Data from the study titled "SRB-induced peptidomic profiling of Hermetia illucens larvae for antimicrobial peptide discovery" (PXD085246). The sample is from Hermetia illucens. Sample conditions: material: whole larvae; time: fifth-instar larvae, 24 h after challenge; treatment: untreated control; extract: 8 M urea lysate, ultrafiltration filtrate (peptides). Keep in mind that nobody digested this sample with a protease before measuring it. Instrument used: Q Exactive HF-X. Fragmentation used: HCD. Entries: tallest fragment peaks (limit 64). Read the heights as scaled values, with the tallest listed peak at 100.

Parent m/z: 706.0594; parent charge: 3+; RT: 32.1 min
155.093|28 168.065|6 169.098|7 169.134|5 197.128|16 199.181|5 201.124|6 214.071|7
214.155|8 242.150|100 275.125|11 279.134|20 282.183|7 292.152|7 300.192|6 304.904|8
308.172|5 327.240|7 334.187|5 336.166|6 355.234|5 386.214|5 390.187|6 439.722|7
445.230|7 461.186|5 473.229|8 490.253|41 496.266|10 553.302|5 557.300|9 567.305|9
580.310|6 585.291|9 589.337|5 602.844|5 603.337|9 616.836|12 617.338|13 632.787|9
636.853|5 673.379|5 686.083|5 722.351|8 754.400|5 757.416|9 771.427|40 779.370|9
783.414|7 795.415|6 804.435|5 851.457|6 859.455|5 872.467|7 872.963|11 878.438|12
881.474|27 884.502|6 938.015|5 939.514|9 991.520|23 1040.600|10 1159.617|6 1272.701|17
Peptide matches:
  GAILPVHGGHHGVLPAIPTHH-[Amidated] [0.99]
Monoisotopic mass: 2115.1602 Da
Precursor error: -1.8 ppm
Share of listed intensity explained: 63%
Backbone bonds with an ion: 12 of 20
Organism: Hermetia illucens
Stretches of unproven order: G1-I3, P5-V6, H7-H10, P15-A16, P18-T19
Labelled peaks: 155.09: y1, 169.10: int(PA), 169.13: int(PV-CO), 197.13: int(PV), 214.16: a3, 242.15: b3, 275.13: int(HH), 282.18: int(LPA), 292.15: y2, 327.24: a4, 334.19: int(PVH), 336.17: int(PTH), 355.23: b4, 386.21: y7^2, 490.25: y4, 567.31: b12^2, 585.29: int(PVHGGH), 589.34: y11^2, 603.34: y5, 616.84: b13^2, 617.34: int(PAIPTH), 673.38: b14^2, 757.42: b16^2, 771.43: y7, 783.41: y15^2, 872.47: y17-H2O^2, 872.96: y17-H2O^2 isotope, 881.47: y17^2, 938.02: y18^2, 939.51: b10, 1040.60: y10